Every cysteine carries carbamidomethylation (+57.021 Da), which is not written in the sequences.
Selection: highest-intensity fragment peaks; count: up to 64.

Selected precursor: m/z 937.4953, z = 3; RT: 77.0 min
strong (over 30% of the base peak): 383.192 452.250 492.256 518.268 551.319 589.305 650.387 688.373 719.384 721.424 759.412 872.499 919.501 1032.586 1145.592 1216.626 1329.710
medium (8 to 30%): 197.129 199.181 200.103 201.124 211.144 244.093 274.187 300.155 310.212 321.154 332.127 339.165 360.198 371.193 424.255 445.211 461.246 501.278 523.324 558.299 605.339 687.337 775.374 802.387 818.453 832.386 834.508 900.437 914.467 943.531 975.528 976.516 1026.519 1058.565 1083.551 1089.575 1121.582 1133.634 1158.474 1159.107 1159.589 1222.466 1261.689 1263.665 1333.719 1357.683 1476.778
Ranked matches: {"(+26)-AGSPLVVALGENEAFLASDALAVAGTANR": 0.90}
Mods: an acetaldehyde adduct on the N-terminus
Calculated mass: 2809.4610 Da
Precursor mass error: +1.1 ppm
Bonds covered: 20 of 28
Source protein: Glutamine--fructose-6-phosphate aminotransferase [isomerizing] (glmS, Q0KF06)
Protein positions: 180-208
Species: Cupriavidus necator
Residues whose order the peaks leave open: A1-P4, G10-E13, A27-R29
Marked peaks: 360.198 y3; 461.246 y4; 518.268 y5; 589.305 y6; 688.373 y7; 759.412 y8; 872.499 y9; 943.531 y10; 1058.565 y11; 1145.592 y12; 1216.626 y13; 1329.710 y14; 1476.778 y15; 339.165 b4; 452.250 b5; 551.319 b6; 650.387 b7; 721.424 b8; 834.508 b9; 1263.665 b13; 1121.582 y23-H2O++; 321.154 b4-H2O; 424.255 a5; 523.324 a6; 211.144 int(PL); 244.093 int(EN); 300.155 int(LGE); 310.212 int(PLV); 371.193 int(ALGE)

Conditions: Sample from Cupriavidus necator H16. Sample details: strain: H16 (DSM 428); genome: GCA_000009285.2; material: whole cells; setting: chemostat steady state; medium: minimal medium, ammonium limitation (fructose carbon source); dilution rate: 0.25 per hour. Proteolysis was carried out with trypsin. The fragmentation method was HCD, and the measurements were made on Q Exactive HF.